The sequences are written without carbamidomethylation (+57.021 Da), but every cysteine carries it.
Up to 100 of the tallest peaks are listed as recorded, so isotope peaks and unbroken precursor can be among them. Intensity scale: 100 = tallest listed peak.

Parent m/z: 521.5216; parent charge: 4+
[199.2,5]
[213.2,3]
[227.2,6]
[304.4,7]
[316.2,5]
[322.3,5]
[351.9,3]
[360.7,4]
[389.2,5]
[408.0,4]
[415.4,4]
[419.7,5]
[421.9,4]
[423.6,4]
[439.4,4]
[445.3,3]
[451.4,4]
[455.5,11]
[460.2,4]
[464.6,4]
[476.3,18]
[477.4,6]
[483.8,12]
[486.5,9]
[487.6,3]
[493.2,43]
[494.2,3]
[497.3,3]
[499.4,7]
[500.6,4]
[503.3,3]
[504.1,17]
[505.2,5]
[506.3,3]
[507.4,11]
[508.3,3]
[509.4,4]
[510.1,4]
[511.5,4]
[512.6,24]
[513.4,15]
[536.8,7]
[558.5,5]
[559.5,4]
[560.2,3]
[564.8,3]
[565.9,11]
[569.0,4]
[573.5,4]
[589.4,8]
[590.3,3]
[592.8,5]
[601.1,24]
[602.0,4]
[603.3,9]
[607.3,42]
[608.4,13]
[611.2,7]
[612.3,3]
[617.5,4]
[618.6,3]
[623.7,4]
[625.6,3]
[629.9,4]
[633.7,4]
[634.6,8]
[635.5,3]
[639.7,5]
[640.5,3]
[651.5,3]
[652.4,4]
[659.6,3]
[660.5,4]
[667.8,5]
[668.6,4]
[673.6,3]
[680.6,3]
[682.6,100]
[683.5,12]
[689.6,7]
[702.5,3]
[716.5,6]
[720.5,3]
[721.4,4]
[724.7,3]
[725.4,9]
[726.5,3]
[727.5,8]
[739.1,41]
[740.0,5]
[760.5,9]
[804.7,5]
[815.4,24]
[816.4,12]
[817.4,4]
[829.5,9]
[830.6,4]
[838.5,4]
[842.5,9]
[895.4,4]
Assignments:
- y3+ +VDR, 389.2
- y4+ +S, 476.3
- y5+ +M, 607.3
- y6+ +I, 720.5
- b10++, 601.1
- b11++ +Y, 682.6
- b11+++, 455.5
- b12++ +I, 739.1
- b12+++, 493.2
- b14+++ +MS, 565.9
- y4+ iso1, 477.4
- y5+ iso1, 608.4
Peptide call: RPILYGKEDQYIMSVDR
Conf.: fairly high, 90%
Not ruled out: n/a
Molecular formula: C92H147N25O28S | Precursor mass error: +0.2 ppm | Bonds covered: 5 of 16 | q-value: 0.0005 | Precursor neutral mass: 2082.057 Da

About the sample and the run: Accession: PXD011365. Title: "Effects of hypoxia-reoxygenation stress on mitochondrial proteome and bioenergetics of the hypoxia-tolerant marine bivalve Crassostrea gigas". The sample analysed here came from Magallana gigas. Sample conditions: material: gill mitochondria; extract: phosphoprotein-enriched mitochondrial proteins. Proteolysis: trypsin. Peptide fragmentation: CID. Fragment masses are of low resolution, good to about 0.5 m/z.